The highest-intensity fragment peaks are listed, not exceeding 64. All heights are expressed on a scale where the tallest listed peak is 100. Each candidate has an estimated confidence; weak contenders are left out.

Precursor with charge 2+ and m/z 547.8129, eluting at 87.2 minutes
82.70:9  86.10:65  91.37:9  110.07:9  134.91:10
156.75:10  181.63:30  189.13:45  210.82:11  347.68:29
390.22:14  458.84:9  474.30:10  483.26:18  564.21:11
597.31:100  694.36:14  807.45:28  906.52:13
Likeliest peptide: TPNAVNPLVLG
Match confidence: 98%
Also possible: nothing close
PTMs: none
Chemical formula: C49H83N13O15
Theoretical neutral mass: 1093.6132 Da
Precursor mass error: -1.7 ppm
Intensity explained: 64%
Bond coverage: 5 of 10
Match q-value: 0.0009
Measured neutral mass: 1093.611 Da
Specificity: one end was not made by the enzyme
Annotation: 597.31 (b6), 86.10 (imm L/I), 189.13 (y2), 807.45 (b8), 483.26 (b5), 694.36 (b7), 906.52 (b9)

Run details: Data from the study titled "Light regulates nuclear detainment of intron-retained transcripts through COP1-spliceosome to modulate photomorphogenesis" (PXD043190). This sample is of Arabidopsis thaliana origin. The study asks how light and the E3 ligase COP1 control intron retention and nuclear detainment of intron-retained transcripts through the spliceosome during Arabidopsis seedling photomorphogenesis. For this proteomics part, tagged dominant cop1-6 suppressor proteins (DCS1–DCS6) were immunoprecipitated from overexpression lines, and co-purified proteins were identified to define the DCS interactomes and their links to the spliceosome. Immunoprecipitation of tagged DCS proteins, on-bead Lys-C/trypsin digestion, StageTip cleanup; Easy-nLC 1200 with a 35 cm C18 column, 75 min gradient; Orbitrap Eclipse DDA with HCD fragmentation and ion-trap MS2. The digestion used trypsin. Method used for fragmentation: HCD.